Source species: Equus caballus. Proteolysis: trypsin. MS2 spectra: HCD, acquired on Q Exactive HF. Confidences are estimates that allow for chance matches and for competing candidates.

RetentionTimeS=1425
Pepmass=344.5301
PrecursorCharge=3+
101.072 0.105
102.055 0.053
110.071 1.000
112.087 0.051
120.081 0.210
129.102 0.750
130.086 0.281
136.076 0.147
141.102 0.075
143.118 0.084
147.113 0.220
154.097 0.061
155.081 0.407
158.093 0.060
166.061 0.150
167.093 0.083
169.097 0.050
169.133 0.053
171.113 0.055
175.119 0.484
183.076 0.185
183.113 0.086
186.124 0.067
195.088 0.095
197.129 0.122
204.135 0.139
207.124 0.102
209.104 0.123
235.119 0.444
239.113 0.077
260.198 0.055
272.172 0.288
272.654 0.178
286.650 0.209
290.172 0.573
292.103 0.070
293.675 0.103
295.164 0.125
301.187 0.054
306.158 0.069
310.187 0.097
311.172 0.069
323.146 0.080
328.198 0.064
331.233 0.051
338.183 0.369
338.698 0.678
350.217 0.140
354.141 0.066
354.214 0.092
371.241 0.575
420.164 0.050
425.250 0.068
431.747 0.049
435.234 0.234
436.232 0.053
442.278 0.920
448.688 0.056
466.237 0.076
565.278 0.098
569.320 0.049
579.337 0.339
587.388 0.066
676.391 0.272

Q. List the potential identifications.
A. QAGVPHAPVR
Chance of being right: 0.99

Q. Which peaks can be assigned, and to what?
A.
a1 101.072
H immonium 110.071
R-NH3 immonium 112.087
int. AP-CO 141.102
y1-NH3 158.093
int. AP 169.097
int. VP-CO 169.133
y1 175.119
b2-NH3 183.076
y3++ 186.124
int. VP 197.129
int. PH-CO 207.124
int. HA 209.104
int. PH 235.119
b3-H2O 239.113
b6-H2O++ 286.650
y5++ 290.172
int. PHA 306.158
b4-H2O 338.183
y6++ 338.698
y3-NH3 354.214
y3 371.241
y4-NH3 425.250
b5-H2O 435.234
y4 442.278
y5 579.337
y6 676.391

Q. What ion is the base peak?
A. m/z 110.071 is identified as H immonium, representing the immonium ion of histidine.